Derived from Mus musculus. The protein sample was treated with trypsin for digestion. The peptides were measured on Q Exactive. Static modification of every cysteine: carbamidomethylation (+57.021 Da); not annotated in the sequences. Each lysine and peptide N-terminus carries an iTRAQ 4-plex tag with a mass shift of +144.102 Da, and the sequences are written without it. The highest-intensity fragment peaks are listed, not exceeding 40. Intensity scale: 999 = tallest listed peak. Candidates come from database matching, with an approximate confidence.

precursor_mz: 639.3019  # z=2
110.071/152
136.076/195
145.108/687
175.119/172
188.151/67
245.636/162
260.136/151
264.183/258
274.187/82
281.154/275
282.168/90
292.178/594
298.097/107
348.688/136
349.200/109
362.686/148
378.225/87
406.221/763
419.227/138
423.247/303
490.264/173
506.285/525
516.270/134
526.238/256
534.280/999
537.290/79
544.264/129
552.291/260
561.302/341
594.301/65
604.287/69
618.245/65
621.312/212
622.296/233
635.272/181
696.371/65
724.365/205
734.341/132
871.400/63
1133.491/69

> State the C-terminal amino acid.
Arginine (R)

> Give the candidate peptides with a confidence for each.
1) DFHVHCYR - 99%

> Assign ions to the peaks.
- 175.12: y1
- 635.27: y4
- 734.34: y5
- 871.40: y6
- 260.14: b1
- 544.26: b3
- 618.25: y4-NH3
- 516.27: a3
- 110.07: immonium H
- 136.08: immonium Y
- 145.11: tag ion

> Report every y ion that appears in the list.
y1, y4, y5 and y6.

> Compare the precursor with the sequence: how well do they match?
Calculated m/z 639.3019 implies an error of 0.0 ppm.

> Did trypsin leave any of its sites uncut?
None.

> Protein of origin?
Lipoma-preferred partner homolog (Lpp, Q8BFW7), residues 562 to 569.